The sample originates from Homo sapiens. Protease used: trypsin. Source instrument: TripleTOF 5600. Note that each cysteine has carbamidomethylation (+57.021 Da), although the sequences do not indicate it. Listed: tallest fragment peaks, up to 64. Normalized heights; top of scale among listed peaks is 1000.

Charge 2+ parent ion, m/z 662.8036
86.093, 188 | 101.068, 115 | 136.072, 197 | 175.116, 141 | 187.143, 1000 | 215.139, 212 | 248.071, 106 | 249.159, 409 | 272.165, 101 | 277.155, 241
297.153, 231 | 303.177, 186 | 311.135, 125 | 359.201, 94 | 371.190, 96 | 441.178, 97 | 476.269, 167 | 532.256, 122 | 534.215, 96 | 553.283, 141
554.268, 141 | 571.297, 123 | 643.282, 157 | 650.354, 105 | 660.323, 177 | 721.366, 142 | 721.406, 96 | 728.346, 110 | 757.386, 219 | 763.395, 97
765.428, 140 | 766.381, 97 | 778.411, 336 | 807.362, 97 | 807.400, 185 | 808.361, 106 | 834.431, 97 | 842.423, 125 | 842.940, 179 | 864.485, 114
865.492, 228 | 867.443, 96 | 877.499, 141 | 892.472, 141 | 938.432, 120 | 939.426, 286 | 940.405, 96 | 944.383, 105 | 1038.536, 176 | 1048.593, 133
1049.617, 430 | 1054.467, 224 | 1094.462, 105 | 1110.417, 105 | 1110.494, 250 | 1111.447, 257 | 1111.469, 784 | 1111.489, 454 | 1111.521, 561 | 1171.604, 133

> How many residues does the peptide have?
Number of residues: 11.

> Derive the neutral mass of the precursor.
1323.593 Da, found by subtracting 1.00728 from the m/z and multiplying the difference by 2.

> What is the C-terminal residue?
R (arginine).

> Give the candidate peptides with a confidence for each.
{"TIGDMFQNQDR": "high"}

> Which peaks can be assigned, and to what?
187.143 = a2, 215.139 = b2, 660.323 = y5, 643.282 = y5-NH3, 175.116 = y1, 532.256 = y4, 938.432 = y7, 272.165 = b3, 807.362 = y6

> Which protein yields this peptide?
Peptidyl-prolyl cis-trans isomerase FKBP10 (FKBP10, Q96AY3), residues 546 to 556.

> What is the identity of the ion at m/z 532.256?
The ion at m/z 532.256 is y4, corresponding to the last 4 residues (NQDR), charge 1+.

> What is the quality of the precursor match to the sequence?
The calculated value is m/z 662.8012, and the resulting error is +3.7 ppm.